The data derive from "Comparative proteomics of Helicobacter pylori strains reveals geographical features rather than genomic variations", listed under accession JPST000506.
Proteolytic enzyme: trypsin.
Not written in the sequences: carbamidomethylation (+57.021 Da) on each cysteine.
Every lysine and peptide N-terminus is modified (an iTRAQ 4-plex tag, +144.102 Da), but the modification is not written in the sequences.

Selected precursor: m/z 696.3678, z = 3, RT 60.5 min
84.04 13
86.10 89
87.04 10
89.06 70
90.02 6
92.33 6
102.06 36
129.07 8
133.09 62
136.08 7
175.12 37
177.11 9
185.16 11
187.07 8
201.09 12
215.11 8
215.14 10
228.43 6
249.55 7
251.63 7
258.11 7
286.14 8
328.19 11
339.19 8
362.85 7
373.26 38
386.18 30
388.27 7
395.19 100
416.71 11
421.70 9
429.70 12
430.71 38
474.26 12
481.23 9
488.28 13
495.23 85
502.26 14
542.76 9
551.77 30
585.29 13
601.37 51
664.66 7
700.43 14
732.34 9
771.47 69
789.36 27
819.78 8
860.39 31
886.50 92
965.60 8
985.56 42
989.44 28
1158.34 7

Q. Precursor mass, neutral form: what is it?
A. From (m/z − 1.00728) × 3 we get 2086.082 Da.

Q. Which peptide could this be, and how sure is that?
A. {"GHYTEGAELVDAVLDVVR": 0.99}

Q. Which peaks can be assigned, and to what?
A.
- 84.04: Imm-E-H2O
- 86.10: Imm-L/I
- 102.06: Imm-E
- 129.07: GA internal
- 136.08: Imm-Y
- 175.12: y(1)
- 187.07: EG internal
- 201.09: AE internal
- 215.11: VD internal
- 251.63: b(3)++
- 258.11: EGA internal
- 286.14: VDA internal
- 328.19: LVD internal
- 339.19: b(2)
- 373.26: y(3)
- 386.18: b(6)-H2O++
- 395.19: b(6)++
- 421.70: b(7)-H2O++
- 430.71: b(7)++
- 474.26: a(3)
- 488.28: y(4)
- 495.23: b(8)++
- 502.26: b(3)
- 542.76: b(9)-H2O++
- 551.77: b(9)++
- 585.29: b(4)-H2O
- 601.37: y(5)
- 700.43: y(6)
- 732.34: b(5)
- 771.47: y(7)
- 789.36: b(6)
- 860.39: b(7)
- 886.50: y(8)
- 985.56: y(9)
- 989.44: b(8)

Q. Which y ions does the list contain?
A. y1, y3, y4, y5, y6, y7, y8 and y9.

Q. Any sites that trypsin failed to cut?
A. Count: 0.

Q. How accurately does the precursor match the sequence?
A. The expected m/z is 696.3678, making the error 0.0 ppm.

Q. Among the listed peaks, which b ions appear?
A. b2, b3, b5, b6, b7, b8 and b9.